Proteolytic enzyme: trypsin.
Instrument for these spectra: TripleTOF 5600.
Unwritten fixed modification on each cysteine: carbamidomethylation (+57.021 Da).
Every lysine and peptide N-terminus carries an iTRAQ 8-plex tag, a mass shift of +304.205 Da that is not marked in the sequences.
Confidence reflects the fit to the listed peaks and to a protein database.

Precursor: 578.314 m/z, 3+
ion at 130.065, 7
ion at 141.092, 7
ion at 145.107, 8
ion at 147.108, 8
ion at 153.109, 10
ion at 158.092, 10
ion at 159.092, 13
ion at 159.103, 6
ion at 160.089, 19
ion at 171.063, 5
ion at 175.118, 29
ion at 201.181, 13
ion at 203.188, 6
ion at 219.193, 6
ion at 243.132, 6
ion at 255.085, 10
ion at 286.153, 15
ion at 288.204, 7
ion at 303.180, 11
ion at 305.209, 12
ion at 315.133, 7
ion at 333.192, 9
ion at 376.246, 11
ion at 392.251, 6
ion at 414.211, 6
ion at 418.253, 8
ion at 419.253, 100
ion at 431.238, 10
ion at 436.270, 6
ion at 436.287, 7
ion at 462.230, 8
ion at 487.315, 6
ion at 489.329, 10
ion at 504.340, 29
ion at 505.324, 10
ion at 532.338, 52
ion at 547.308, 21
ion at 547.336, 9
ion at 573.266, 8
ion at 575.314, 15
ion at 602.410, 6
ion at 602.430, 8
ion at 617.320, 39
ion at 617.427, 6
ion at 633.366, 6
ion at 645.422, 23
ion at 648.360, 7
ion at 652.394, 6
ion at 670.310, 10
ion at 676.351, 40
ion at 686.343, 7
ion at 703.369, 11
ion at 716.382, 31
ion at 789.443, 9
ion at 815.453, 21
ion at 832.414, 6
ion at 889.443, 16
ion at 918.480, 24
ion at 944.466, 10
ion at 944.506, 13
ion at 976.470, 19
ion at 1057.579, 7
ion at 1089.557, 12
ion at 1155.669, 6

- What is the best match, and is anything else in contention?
  NQELEVVWQQR
Certainty: 99%

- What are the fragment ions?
  b1 = 419.253, b3 = 676.351, y4 = 617.320, y5 = 716.382, y1 = 175.118, b5 = 918.480, b2 = 547.308, y6 = 815.453, y2-NH3 = 286.153, imm(W) = 159.092, y7 = 944.506, y2 = 303.180, y1-NH3 = 158.092, y3 = 431.238, b4 = 789.443, y8 = 1057.579, a3 = 648.360, int. EL = 243.132, y3-NH3 = 414.211
Probable co-eluting peptide: NLLLSGEQLEASR/3 at m/z 578.65, with y4 = 462.230, b2 = 532.338, y5 = 575.314, b3 = 645.422, y6 = 703.369, y7 = 832.414, y8 = 889.443, y9 = 976.470, y10 = 1089.557